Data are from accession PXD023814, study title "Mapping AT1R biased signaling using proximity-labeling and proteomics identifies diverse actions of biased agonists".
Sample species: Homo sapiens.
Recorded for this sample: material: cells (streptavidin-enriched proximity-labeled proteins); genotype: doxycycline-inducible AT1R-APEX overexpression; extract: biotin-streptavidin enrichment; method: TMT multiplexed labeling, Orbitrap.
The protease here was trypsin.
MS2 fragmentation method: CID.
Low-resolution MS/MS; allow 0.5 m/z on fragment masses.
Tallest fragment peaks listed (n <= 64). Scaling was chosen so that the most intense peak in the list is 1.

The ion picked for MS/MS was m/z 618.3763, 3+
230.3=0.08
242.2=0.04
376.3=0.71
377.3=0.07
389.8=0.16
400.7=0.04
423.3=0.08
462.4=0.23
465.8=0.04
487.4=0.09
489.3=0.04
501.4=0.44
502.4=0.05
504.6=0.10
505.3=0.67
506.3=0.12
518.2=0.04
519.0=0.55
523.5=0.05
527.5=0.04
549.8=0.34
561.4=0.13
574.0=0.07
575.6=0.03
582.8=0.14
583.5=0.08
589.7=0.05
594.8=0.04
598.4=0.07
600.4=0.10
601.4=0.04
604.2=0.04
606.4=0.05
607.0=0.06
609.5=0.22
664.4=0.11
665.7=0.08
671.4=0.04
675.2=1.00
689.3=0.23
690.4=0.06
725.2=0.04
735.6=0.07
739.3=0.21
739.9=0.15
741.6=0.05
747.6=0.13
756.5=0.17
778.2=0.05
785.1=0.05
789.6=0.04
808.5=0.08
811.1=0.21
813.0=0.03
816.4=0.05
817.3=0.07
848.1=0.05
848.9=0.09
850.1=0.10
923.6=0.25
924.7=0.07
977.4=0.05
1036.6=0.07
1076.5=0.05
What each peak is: 376.3 is y1, 505.3 is y2, 689.3 is y4, 465.8 is y6++, 523.5 is y7++, 501.4 is b3, 598.4 is b4, 808.5 is b6, 923.6 is b7, 462.4 is b7++, 1036.6 is b8, 519.0 is b8++, 582.8 is b9++, 675.2 is b11++, 739.3 is b12++, 487.4 is y2-H2O, 600.4 is y3-H2O, 671.4 is y4-H2O, 574.0 is b9-H2O++, 609.5 is b10-H2O++, 377.3 is y1 isotope, 502.4 is b3 isotope, 506.3 is y2 isotope, 690.4 is y4 isotope, 924.7 is b7 isotope
Peptide call: (+229.16)-ASLPPLDLQALEK(+229.16)
P(correct): 0.99
Modifications: a TMT 6/10/11-plex tag on the N-terminus and a TMT 6/10/11-plex tag on K13 | Chemical formula: C79[13C]8H147N17[15N]2O24 | Theoretical neutral mass: 1852.1075 Da | Error: -0.3 ppm | Cleavages seen: 8 of 12 | Protein: Pyruvate carboxylase, mitochondrial (PC, P11498) | Species: Homo sapiens | Cleavage: one end was not made by the enzyme